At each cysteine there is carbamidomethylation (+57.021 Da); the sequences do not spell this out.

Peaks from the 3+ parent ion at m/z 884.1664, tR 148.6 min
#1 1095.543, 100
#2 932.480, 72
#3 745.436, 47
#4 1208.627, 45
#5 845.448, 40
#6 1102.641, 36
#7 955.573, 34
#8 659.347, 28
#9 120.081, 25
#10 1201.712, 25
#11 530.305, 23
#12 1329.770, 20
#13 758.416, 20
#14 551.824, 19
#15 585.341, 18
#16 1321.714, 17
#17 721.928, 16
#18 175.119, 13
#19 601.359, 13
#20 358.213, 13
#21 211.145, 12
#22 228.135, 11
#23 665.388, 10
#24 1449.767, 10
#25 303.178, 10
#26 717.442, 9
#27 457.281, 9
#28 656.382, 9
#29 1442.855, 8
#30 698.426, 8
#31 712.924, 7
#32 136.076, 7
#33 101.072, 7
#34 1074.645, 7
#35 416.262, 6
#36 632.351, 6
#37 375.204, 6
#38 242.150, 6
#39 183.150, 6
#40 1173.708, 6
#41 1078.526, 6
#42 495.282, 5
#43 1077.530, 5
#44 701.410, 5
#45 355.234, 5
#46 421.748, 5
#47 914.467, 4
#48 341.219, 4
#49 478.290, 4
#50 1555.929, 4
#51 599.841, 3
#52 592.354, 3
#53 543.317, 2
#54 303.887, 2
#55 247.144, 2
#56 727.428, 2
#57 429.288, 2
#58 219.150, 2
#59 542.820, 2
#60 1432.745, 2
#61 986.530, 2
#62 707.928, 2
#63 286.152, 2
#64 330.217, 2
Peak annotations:
175.119  y1
303.178  y2
416.262  y3
530.305  y4
659.347  y5
758.416  y6
845.448  y7
932.480  y8
1095.543  y9
1208.627  y10
1321.714  y11
1449.767  y12
632.351  b5
745.436  b6
421.748  b7^2
955.573  b8
478.290  b8^2
1102.641  b9
551.824  b9^2
1201.712  b10
601.359  b10^2
1329.770  b11
665.388  b11^2
1442.855  b12
721.928  b12^2
1555.929  b13
286.152  y2-NH3
914.467  y8-H2O
1077.530  y9-H2O
1078.526  y9-NH3
1432.745  y12-NH3
727.428  b6-H2O
542.820  b9-H2O^2
592.354  b10-H2O^2
656.382  b11-H2O^2
712.924  b12-H2O^2
717.442  a6
1074.645  a9
1173.708  a10
183.150  internal-IP-CO
211.145  internal-IP
219.150  internal-FV-CO
228.135  internal-LN
242.150  internal-QL
247.144  internal-FV
341.219  internal-VQL
355.234  internal-QLL
358.213  internal-PLF
375.204  internal-FVQ
457.281  internal-PLFV
585.341  internal-PLFVQ
698.426  internal-PLFVQL
101.072  imm Q
120.081  imm F
136.076  imm Y
543.317  b9-H2O^2+i
Candidate peptides:
- FRLNTIPLFVQLLYSSVENIQR (confidence 99%)
Monoisotopic mass: 2649.4643 Da
Precursor mass error: +4.9 ppm
Bonds covered: 17 of 21
Species: Homo sapiens
Precursor neutral mass: 2649.477 Da

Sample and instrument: Sample from Homo sapiens. The sample: material: stimulated saliva; extract: LysC and trypsin digest; method: nano-LC C18 reversed phase, Q Exactive HF, top12 DDA HCD. For these spectra the fragmentation method was HCD.